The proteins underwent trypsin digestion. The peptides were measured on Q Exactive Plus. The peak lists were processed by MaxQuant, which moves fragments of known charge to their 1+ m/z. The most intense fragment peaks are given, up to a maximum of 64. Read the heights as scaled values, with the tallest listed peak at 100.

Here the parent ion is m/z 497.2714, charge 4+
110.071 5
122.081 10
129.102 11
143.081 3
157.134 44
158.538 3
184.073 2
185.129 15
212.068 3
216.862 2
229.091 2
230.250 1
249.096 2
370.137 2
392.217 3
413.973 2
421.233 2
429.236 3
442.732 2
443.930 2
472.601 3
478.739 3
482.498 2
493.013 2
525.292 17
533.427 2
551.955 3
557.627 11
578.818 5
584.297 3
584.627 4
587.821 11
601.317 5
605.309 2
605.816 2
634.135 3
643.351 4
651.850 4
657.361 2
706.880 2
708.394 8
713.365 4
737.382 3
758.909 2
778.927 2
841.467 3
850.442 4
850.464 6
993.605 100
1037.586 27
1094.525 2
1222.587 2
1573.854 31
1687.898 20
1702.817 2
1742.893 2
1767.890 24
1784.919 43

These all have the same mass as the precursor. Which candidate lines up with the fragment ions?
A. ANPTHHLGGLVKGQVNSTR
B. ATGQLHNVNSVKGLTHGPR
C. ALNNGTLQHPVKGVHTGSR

Option: C; peptide: ALNNGTLQHPVKGVHTGSR.

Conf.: near certain, 99%
Identified fragments: 110.071 -> imm. H, 157.134 -> a2, 185.129 -> b2, 229.091 -> internal NN, 392.217 -> y11+++, 421.233 -> y8++, 472.601 -> y13+++, 493.013 -> p-NH3++++, 525.292 -> y15+++, 578.818 -> y11-H2O++, 587.821 -> y11++, 601.317 -> y17+++, 643.351 -> y12-NH3++, 651.850 -> y12++, 657.361 -> b13-NH3++, 706.880 -> b14-NH3++, 708.394 -> y13++, 713.365 -> y7, 758.909 -> y14++, 778.927 -> y15-NH3++, 841.467 -> y8, 1037.586 -> y10, 1573.854 -> y15, 1687.898 -> y16, 1784.919 -> y17-NH3